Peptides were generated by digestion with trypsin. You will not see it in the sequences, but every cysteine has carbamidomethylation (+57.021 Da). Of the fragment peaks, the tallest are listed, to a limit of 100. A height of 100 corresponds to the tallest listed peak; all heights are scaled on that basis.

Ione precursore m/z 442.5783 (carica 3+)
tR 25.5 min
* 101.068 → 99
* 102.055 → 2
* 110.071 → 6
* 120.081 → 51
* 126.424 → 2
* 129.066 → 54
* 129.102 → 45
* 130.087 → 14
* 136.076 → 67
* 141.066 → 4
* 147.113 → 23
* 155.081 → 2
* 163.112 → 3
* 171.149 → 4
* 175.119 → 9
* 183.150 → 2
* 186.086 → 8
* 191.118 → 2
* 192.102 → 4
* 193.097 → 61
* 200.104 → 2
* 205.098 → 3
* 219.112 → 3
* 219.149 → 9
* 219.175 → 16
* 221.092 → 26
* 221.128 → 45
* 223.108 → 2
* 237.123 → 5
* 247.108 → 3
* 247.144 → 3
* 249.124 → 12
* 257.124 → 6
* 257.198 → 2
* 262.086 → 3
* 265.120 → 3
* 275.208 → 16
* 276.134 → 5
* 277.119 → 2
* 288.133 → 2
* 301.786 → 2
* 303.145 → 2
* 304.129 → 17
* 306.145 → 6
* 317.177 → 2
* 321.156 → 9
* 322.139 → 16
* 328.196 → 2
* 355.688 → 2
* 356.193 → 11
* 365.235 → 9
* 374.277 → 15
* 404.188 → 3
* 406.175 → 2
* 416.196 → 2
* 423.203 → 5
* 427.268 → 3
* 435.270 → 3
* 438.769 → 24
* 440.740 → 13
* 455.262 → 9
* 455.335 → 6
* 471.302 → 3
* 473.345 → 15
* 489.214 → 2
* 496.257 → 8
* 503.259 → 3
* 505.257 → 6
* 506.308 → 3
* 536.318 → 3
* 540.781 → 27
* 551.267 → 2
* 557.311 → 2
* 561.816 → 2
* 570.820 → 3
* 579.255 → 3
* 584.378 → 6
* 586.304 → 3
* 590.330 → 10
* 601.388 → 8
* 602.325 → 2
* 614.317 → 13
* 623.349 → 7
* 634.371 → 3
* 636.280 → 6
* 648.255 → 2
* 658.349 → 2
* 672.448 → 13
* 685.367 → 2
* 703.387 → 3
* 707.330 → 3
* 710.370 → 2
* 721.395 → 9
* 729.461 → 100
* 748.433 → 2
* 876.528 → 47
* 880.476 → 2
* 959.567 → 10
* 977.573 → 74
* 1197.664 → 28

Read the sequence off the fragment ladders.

With a charge of 3+, the precursor at m/z 442.5783 amounts to 1324.713 Da as a neutral molecule.

From the C-terminus, the y series, with water plus one proton (19.018) as its origin:
y1 147.113: +128.095 = K
y2 275.208: +128.095 = K
y3 374.277: +99.069 = V
y4 473.345: +99.068 = V
y? 729.461: +256.116 = perhaps Q + Q
y? 876.528: +147.067 = F
y? 977.573: +101.045 = T
y? 1197.664: +220.091 = a gap that fits G + Y (order open)
Subtract the last y ion from the whole peptide (MH+): 128.06 = a gap that fits Q, or A + G (order open)

b series, N-terminal residue first, counted from a proton (1.007):
b? 129.066: +128.059 = a gap that fits Q, or A + G (order open)
b? 186.086: +57.020 = G

Between the cleavages of b 186.086 and y 977.573, by the precursor mass: 163.07 = Y

From these steps alone: <128.059>GYTF<256.116>VVKK.

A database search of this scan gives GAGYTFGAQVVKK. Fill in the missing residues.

The gap of 128.059 is GA, calculated 128.059.
The gap of 256.116 is GAQ, calculated 256.117.
Total: 1324.714 Da calculated, 1324.713 Da from the precursor.

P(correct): 99%
Annotated peaks:
- 729.46: y7
- 977.57: y9
- 136.08: immonium Y
- 193.10: int. GY-28
- 129.07: b2
- 120.08: immonium F
- 876.53: y8
- 221.13: int. TF-28
- 129.10: y1-18
- 1197.66: y11
- 221.09: int. GY
- 438.77: y8^2
- 147.11: y1
- 304.13: int. GYT-18
- 275.21: y2
- 322.14: int. GYT
- 374.28: y3
- 473.35: y4
- 130.09: y1-17
- 249.12: int. TF
- 356.19: int. GAQV
- 590.33: y11-18^2
- 959.57: y9-18
- 365.24: y7^2
- 186.09: b3
- 257.12: int. GAQ
- 584.38: y5-17
- 306.15: int. TFG
- 636.28: b7-18
- 455.34: y4-18
- 276.13: int. FGA
- 237.12: int. YT-28
- 265.12: int. YT
- 247.11: int. YT-18
- 205.10: int. FG
- 579.26: b6-18
- 570.82: y10^2
- 257.20: y2-18
- 288.13: int. TFG-18
- 561.82: y10-18^2
- 200.10: int. AQ
Further peaks fit a co-eluting peptide: YSQAFLR (2+, m/z 442.73): y1 175.12, y3 435.27, y4 506.31, y5 634.37, y6 721.40